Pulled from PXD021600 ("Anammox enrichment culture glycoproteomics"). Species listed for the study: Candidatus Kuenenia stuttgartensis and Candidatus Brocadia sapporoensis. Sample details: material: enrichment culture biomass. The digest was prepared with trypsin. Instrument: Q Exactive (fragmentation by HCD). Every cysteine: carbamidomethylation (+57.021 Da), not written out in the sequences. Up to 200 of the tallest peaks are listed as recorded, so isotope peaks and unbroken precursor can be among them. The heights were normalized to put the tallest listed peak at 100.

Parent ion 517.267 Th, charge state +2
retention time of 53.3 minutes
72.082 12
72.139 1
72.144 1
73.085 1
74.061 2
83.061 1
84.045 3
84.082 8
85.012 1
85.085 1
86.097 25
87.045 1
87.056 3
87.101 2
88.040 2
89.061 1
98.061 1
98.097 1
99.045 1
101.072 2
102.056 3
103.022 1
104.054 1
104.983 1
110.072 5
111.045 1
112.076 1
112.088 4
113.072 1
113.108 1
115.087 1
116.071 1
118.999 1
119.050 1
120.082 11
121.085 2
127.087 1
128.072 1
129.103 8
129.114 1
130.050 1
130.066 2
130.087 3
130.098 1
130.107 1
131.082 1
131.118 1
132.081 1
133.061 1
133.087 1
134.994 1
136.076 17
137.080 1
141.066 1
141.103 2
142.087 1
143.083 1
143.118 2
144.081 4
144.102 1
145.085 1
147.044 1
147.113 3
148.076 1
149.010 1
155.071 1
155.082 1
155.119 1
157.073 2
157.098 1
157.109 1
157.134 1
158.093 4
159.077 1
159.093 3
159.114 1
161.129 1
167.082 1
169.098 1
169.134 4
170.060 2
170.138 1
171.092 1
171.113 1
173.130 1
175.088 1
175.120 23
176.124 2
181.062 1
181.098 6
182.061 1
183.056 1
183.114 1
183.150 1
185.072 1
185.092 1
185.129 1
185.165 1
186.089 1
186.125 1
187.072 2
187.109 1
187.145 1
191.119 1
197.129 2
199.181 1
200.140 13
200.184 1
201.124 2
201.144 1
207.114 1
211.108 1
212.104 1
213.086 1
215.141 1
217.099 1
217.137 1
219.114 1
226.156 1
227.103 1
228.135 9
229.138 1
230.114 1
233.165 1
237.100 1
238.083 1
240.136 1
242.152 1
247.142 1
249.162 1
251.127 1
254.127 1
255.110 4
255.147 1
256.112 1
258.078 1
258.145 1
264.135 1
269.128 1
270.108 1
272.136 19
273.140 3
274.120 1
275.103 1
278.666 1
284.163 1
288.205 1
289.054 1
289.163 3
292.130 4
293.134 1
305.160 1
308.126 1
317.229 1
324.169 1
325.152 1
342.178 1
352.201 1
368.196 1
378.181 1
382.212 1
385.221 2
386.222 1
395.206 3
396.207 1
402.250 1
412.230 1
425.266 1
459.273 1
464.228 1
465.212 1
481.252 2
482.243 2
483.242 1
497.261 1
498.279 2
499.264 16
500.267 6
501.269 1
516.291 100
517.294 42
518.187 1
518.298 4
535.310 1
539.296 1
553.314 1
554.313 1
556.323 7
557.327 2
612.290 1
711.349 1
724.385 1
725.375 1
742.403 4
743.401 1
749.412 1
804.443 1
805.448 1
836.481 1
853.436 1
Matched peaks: 175.120 = y1 +R, 288.205 = y2 +I, 402.250 = y3 +N, 459.273 = y4 +G, 556.323 = y5 +P, 278.666 = y5^2, 742.403 = y6 +W, 292.130 = b2 +YQ, 157.109 = y1-H2O, 158.093 = y1-NH3, 385.221 = y3-NH3, 539.296 = y5-NH3, 725.375 = y6-NH3, 853.436 = y7-NH3, 274.120 = b2-H2O, 275.103 = b2-NH3, 264.135 = a2, 269.128 = internal-PGN, 382.212 = internal-PGNI, 84.045 = immonium Q-NH3, 86.097 = immonium L/I, 87.056 = immonium N, 101.072 = immonium Q, 112.088 = immonium R-NH3, 129.114 = immonium R, 136.076 = immonium Y, 159.093 = immonium W, 87.101 = immonium L/I iso1, 137.080 = immonium Y iso1, 176.124 = y1 iso1, 293.134 = b2 iso1, 386.222 = y3-NH3 iso1, 557.327 = y5 iso1, 743.401 = y6 iso1
Suggested sequence: YQWPGNIR 99%
Modifications: none | Molecular formula: C48H68N14O12 | Matched intensity: 23% | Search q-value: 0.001 | Protein match: Similar to sigma-54 dependent transcriptional response regulator (KSMBR1_2219, Q1PVM8) | Protein positions: 357-364 | Stretches of unproven order: Y1-Q2